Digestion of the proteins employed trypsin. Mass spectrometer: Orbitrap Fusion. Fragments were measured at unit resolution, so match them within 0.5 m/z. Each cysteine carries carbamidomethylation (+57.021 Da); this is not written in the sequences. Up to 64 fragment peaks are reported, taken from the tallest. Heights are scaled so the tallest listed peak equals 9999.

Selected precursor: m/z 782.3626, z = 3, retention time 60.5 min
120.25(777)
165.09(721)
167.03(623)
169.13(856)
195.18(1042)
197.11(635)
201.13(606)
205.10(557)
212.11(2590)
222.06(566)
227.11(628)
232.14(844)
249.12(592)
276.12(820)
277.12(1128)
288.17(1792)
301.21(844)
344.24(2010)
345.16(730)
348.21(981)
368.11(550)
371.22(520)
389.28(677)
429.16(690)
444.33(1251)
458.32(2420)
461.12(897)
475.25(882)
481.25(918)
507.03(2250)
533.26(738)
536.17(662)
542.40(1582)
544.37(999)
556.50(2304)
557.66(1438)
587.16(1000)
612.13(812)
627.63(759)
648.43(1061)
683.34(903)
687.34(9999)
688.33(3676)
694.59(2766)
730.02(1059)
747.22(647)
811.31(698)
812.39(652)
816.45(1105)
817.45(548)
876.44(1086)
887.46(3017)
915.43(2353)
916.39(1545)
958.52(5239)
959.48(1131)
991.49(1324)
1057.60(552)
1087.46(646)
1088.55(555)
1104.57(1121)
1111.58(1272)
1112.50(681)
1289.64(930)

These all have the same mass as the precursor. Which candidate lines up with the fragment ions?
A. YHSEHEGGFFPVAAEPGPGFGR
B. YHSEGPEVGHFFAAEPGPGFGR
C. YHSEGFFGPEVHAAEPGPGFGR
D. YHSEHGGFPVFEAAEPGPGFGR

Final answer: D, YHSEHGGFPVFEAAEPGPGFGR. The b and y ion matches total 13 for A, 13 for B, 13 for C and 19 for D.

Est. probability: 0.99
Peak labels:
| m/z | ion |
|---|---|
| 687.34 | y7 |
| 958.52 | y10 |
| 688.33 | y7 isotope |
| 887.46 | y9 |
| 694.59 | b12 2+ |
| 458.32 | b8 2+ |
| 915.43 | b8 |
| 556.50 | b10 2+ |
| 507.03 | b9 2+ |
| 344.24 | y7 2+ |
| 916.39 | b8 isotope |
| 1111.58 | b10 |
| 444.33 | y9 2+ |
| 959.48 | y10 isotope |
| 816.45 | y8 |
| 730.02 | b13 2+ |
| 544.37 | y11 2+ |
| 683.34 | a6 |
| 232.14 | y2 |
| 301.21 | b2 |
| 120.25 | imm F |
| 533.26 | y5 |
| 1112.50 | b10 isotope |
| 1087.46 | y11 |
| 1088.55 | y11 isotope |
| 1057.60 | b20 2+ |
| 817.45 | y8 isotope |